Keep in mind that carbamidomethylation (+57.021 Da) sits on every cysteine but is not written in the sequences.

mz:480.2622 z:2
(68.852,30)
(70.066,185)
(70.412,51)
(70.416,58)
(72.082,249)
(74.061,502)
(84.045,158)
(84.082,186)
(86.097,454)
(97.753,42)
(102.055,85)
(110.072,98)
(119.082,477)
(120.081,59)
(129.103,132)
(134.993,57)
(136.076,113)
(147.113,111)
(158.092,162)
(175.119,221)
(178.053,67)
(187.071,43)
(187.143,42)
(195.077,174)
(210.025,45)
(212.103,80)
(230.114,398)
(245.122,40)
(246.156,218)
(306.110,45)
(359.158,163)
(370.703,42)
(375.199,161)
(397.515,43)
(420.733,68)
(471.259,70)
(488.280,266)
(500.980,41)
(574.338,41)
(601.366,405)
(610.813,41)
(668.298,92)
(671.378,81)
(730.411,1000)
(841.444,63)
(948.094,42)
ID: TQELIEAR
Confidence in the match: very high, 99%
Other possibilities: nothing close
Elemental formula: C40H70N12O15
Mass error: +1.5 ppm
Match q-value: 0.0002
Measured neutral mass: 958.510 Da
Residues the ladder does not order: T1-Q2
Identified fragments: y1 +R 175.119, y2 +A 246.156, y3 +E 375.199, y4 +I 488.280, y5 +L 601.366, y6 +E 730.411, b2 +TQ 230.114, b3 +E 359.158, y1-NH3 158.092, y7-NH3 841.444, y7-H2O^2+ 420.733, b2-H2O 212.103, a1 74.061, parent-H2O^2+ 471.259, immonium E-H2O 84.045, immonium L/I 86.097, immonium E 102.055

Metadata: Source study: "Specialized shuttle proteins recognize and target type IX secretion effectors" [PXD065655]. The specimen is from Flavobacterium johnsoniae. Proteolysis: trypsin. Data acquired on Q Exactive Plus. Fragment m/z values are singly charged equivalents where a charge could be assigned, and as recorded otherwise.